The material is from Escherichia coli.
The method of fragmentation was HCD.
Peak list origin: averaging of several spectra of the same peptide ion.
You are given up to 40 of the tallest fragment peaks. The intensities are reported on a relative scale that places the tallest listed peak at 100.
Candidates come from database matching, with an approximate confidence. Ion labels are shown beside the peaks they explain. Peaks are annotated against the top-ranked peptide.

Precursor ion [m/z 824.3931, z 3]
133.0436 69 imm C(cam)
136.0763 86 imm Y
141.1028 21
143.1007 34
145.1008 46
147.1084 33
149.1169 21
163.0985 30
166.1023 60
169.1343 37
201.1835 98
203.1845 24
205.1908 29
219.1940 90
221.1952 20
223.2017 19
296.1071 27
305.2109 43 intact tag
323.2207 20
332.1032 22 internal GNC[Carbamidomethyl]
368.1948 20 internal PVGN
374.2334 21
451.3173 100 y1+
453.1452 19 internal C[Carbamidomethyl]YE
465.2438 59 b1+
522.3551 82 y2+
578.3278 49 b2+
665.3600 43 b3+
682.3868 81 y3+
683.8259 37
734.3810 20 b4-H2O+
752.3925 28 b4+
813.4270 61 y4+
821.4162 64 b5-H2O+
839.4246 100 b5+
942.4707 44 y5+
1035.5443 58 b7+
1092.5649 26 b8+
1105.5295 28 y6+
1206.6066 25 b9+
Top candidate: [iTRAQ8plex]-C[Carbamidomethyl]LSSSPVGNC[Carbamidomethyl]YEMC[Carbamidomethyl]AK[iTRAQ8plex] (confidence 0.99)
Chemical formula: C88[13C]14H167N27[15N]2O33S4
Bond coverage: 14 of 15
Organism: Escherichia coli
Order not fixed by the main ion series: P6-V7